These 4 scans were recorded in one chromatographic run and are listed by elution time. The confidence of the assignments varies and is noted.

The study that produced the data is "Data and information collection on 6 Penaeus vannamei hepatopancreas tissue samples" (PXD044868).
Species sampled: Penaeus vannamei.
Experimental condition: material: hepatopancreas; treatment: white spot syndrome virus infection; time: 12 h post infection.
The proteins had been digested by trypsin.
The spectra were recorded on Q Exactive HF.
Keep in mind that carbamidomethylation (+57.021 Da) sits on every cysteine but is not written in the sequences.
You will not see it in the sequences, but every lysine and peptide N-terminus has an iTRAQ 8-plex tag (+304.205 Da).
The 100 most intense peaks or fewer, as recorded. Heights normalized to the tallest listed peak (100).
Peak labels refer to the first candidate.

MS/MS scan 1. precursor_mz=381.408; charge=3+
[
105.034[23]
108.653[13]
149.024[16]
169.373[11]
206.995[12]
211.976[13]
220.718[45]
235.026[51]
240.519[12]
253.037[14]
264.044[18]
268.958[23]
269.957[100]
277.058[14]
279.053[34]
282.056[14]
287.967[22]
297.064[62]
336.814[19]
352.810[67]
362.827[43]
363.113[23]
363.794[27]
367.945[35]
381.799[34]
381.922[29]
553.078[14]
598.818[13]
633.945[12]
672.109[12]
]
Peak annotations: nothing assigned
Top candidate: unassigned

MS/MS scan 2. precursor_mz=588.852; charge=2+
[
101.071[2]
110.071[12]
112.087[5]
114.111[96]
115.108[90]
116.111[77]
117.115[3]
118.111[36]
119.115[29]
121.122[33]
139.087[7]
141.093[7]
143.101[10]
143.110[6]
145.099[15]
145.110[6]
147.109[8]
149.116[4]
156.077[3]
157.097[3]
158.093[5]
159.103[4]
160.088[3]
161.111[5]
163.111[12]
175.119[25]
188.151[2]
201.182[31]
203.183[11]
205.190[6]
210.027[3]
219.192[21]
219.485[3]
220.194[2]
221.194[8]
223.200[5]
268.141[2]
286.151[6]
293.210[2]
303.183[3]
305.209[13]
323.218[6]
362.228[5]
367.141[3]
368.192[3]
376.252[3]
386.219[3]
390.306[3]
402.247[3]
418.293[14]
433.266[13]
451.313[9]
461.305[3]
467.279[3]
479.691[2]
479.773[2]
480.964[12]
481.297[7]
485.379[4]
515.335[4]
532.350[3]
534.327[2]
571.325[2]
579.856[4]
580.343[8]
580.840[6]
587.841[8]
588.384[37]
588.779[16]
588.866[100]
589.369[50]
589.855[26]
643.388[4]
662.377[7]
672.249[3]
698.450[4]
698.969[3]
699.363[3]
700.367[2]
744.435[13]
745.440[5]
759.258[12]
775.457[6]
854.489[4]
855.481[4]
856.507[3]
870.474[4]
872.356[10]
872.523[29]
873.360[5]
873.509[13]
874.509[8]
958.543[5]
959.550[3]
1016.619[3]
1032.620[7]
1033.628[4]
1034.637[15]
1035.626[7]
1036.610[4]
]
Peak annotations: 114.111 [tag reporter], 115.108 [tag reporter], 116.111 [tag reporter], 118.111 [tag reporter], 121.122 [tag reporter], 119.115 [tag reporter], 175.119 [y1], 433.266 [b1], 744.435 [y6], 580.343 [prec-17^2], 662.377 [b3], 580.840 [prec-17^2 isotope], 775.457 [b4], 286.151 [y2-17], 112.087 [imm. R-17], 158.093 [y1-17], 745.440 [y6 isotope], 643.388 [y5], 515.335 [y4], 579.856 [prec-18^2], 117.115 [tag reporter], 402.247 [y3], 303.183 [y2], 856.507 [b5-18], 534.327 [b2], 101.071 [imm. Q]
Top candidate: QTQLVQR
Estimated confidence: good
Could also be: none

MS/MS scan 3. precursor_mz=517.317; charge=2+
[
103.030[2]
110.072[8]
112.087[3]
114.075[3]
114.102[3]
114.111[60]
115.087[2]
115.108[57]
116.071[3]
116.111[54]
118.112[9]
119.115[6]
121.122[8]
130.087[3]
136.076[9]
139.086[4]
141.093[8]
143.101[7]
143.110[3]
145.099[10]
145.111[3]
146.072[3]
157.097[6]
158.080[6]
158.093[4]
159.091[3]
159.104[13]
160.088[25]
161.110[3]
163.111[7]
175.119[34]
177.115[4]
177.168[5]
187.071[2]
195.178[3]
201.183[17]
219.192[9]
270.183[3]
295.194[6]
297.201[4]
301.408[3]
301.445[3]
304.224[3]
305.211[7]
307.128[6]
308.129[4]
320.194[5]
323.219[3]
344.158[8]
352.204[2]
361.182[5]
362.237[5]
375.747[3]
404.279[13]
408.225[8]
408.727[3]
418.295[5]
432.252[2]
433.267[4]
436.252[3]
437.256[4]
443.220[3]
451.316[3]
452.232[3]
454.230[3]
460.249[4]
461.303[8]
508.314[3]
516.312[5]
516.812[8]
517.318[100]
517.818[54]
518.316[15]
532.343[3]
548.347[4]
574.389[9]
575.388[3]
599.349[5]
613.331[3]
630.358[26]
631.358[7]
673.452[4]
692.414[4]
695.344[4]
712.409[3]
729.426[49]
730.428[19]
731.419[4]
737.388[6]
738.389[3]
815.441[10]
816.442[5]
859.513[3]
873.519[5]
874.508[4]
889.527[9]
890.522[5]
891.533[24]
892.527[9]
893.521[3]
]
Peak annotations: 517.318 [prec^2], 114.111 [tag reporter], 115.108 [tag reporter], 517.818 [prec^2 isotope], 116.111 [tag reporter], 175.119 [y1], 630.358 [y6], 518.316 [prec^2 2nd isotope], 404.279 [b1], 574.389 [b3], 118.112 [tag reporter], 121.122 [tag reporter], 461.303 [b2], 344.158 [y3-17], 305.211 [whole tag], 631.358 [y6 isotope], 119.115 [tag reporter], 361.182 [y3], 158.093 [y1-17], 460.249 [y4], 673.452 [b4], 270.183 [int(GLV)], 112.087 [imm. R-17], 575.388 [b3 isotope], 114.102 [tag reporter], 613.331 [y6-17], 443.220 [y4-17], 859.513 [b6], 508.314 [prec-18^2]
Top candidate: VGLVGER
Estimated confidence: speculative
Could also be: none

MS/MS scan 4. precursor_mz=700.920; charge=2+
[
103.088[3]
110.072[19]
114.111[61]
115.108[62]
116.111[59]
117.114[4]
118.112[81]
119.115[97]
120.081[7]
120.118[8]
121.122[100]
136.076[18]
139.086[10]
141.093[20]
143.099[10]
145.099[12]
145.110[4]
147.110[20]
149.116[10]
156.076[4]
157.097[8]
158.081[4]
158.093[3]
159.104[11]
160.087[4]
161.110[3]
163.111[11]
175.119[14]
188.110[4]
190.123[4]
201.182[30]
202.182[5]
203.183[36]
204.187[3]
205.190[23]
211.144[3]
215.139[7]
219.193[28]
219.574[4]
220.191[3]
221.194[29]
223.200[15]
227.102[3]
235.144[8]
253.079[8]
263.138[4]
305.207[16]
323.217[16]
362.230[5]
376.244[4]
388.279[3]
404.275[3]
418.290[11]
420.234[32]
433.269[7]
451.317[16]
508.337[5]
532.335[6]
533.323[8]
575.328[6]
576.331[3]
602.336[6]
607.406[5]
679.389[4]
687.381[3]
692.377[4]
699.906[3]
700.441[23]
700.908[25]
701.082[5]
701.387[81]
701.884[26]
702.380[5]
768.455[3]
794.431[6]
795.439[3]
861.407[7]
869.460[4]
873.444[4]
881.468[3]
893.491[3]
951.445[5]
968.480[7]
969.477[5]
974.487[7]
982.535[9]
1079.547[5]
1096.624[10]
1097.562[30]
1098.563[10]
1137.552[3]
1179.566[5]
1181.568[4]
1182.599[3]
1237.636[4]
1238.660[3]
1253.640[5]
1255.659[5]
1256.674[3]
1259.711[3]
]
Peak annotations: 121.122 [tag reporter], 119.115 [tag reporter], 118.112 [tag reporter], 115.108 [tag reporter], 114.111 [tag reporter], 116.111 [tag reporter], 700.908 [prec^2], 451.317 [y1], 418.290 [b1], 120.118 [tag reporter], 508.337 [y2], 607.406 [y3], 679.389 [b4], 117.114 [tag reporter], 893.491 [b6]
Top candidate: ISSSDVGK
Estimated confidence: tentative
Could also be: none